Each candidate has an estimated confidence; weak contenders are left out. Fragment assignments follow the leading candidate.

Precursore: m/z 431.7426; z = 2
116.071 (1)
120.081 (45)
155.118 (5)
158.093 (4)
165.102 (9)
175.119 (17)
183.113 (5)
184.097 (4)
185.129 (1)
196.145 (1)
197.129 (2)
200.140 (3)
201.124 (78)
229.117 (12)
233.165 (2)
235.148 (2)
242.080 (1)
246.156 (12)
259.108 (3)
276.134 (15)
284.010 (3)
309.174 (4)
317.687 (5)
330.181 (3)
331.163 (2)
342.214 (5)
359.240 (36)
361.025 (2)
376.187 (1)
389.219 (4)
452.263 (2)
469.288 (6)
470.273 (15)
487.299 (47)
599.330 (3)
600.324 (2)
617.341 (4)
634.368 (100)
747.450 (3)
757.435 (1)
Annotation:
120.081  imm(F)
158.093  y1-NH3+
175.119  y1+
185.129  int LA
201.124  a2+
229.117  b2+
246.156  y2+
276.134  int FQ
309.174  y5-NH3++
317.687  y5++
342.214  y3-NH3+
359.240  y3+
376.187  b3+
389.219  int LFQ
469.288  y4-H2O+
470.273  y4-NH3+
487.299  y4+
634.368  y5+
747.450  y6+
Top hit: N[Deamidated]LFQLAR
ID confidence: confident, 99%
Molecular formula: C39H63N11O11 | Explained intensity: 87% | Bonds covered: 6 of 6 | Stretches of unproven order: none

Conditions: Sample source (organism): Homo sapiens. Protein digestion was performed with trypsin. Ion dissociation was performed by HCD.